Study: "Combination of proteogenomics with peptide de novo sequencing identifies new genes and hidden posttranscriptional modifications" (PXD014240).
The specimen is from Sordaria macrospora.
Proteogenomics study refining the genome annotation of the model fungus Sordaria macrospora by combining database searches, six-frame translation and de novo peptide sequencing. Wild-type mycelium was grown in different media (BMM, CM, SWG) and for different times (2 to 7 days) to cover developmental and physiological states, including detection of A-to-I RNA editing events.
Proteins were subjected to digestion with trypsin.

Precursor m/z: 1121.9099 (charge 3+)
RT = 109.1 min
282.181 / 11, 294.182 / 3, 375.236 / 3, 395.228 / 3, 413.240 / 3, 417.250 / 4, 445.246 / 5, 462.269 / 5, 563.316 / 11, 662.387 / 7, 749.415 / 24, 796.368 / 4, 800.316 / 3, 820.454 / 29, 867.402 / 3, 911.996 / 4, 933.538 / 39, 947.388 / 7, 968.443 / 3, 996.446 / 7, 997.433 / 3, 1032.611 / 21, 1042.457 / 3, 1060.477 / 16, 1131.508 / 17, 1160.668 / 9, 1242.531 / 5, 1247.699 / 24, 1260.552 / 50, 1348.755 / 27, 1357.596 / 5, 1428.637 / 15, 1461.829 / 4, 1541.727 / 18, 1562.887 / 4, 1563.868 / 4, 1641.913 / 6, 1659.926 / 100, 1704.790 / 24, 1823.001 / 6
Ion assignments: 375.24 = y(3) +SLR | 462.27 = y(4) +S | 563.32 = y(5) +T | 662.39 = y(6) +V | 749.42 = y(7) +S | 820.45 = y(8) +A | 933.54 = y(9) +L | 1032.61 = y(10) +V | 1160.67 = y(11) +Q | 1247.70 = y(12) +S | 1348.76 = y(13) +T | 1461.83 = y(14) +I | 1562.89 = y(15) +T | 1659.93 = y(16) +P | 1823.00 = y(17) +Y | 912.00 = y(17)(2+) | 800.32 = b(7) | 947.39 = b(8) +F | 1060.48 = b(9) +L | 1131.51 = b(10) +A | 1260.55 = b(11) +E | 1357.60 = b(12) +P | 1428.64 = b(13) +A | 1541.73 = b(14) +L | 1704.79 = b(15) +Y | 445.25 = y(4)-NH3 | 1641.91 = y(16)-H2O | 1042.46 = b(9)-H2O | 1242.53 = b(11)-H2O | 282.18 = internal-PAL | 413.24 = internal-PTIT
Proposed peptide: YTPHDDAFLAEPALYPTITSQVLASVTSSLR
How sure: 0.99
Elemental formula: C152H235N37O49 | Mass error: +1.3 ppm | Matched intensity: 94% | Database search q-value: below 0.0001 | From protein: NADP-dependent oxidoreductase domain-containing protein (SMACR_02410, A0A8S8ZJG0) | Position in protein: 355-385 | Protein's organism: Sordaria macrospora | Residues the ladder does not order: Y1-A7, S29-R31